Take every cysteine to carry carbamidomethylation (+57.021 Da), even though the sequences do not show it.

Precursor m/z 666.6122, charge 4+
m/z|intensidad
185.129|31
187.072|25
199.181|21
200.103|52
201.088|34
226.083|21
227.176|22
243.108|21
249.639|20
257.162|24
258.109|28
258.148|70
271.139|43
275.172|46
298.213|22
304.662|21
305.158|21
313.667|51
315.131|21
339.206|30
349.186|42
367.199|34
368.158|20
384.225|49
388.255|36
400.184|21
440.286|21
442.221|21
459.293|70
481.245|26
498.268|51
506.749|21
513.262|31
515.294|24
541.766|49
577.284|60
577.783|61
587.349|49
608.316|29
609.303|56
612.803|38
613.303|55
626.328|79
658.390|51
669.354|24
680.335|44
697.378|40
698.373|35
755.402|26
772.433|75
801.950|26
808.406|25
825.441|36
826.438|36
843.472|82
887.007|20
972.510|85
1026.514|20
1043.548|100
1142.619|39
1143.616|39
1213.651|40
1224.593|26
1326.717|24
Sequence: QAAINQAQGEAAAILAVAEANAQAIQK, probability 0.99
PTMs: none
Elemental formula: C113H191N35O39
Error: +5.9 ppm
Share of listed intensity explained: 66%
Backbone bonds with an ion: 17 of 26
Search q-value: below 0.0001
Residues the ladder does not order: Q1-A2, A7-A13, Q26-K27
Peak assignments:
mz,ion
1043.548,y10
972.510,y9
843.472,y8
626.328,b6
772.433,y7
459.293,y4
258.148,y2-NH3
609.303,b6-NH3
200.103,b2
498.268,b5
658.390,y6
587.349,y5
384.225,b4
275.172,y2
680.335,b7-NH3
271.139,b3
1213.651,y12
1143.616,y11 isotope
1142.619,y11
826.438,y8-NH3
388.255,y3
201.088,internal-EA
367.199,b4-NH3
185.129,internal-AI
608.316,b6-H2O
258.109,internal-GEA
755.402,y7-NH3
1224.593,b13
481.245,b5-NH3
808.406,b8-NH3
187.072,internal-GE
257.162,y2-H2O
227.176,internal-IL
298.213,internal-AIL
199.181,internal-IL-CO
315.131,internal-QGE
243.108,internal-NQ
1026.514,y10-NH3

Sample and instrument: Sample species: Burkholderia sp. H5.7(2011). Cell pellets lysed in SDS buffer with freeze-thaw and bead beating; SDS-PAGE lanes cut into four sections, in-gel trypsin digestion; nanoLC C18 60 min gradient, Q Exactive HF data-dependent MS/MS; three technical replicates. Conditions of this sample: strain: SRS-46; genome: SAMN08567954; material: cells; treatment: untreated (no uranium); dose: 0 µM uranium; time: 1 day; medium: 4 M medium with 0.04% yeast extract. Protease: trypsin.